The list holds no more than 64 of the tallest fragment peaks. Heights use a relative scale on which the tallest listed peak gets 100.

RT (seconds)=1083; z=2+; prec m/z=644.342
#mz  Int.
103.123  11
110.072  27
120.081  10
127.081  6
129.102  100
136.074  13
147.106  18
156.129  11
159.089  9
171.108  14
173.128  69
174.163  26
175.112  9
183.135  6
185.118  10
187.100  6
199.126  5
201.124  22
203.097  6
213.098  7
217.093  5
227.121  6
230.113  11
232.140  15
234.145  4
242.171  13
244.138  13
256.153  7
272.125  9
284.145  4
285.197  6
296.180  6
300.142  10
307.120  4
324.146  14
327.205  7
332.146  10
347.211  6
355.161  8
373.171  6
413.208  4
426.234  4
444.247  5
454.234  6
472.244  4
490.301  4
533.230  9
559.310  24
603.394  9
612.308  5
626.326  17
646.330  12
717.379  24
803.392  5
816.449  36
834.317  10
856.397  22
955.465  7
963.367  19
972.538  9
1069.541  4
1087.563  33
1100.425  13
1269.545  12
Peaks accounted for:
ion	m/z
y(2)	234.15
y(5)	559.31
y(7)	717.38
y(8)	816.45
y(10)	972.54
y(11)	1087.56
b(2)	201.12
b(4)	373.17
b(5)	472.24
y(1)-H2O	129.10
y(4)-H2O	444.25
b(4)-H2O	355.16
b(5)-H2O	454.23
a(2)	173.13
int. VDG	272.13
int. GVVA	327.21
Putative peptide: TVDGVVASPDLSK - confident, 99%
Mods: none
Monoisotopic mass: 1286.6718 Da
Intensity explained: 43%
Cleavages seen: 7 of 12
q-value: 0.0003
Order not shown by the fragments: T1-V2, A7-S8, P9-L11, S12-K13

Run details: Proteins were subjected to digestion with trypsin.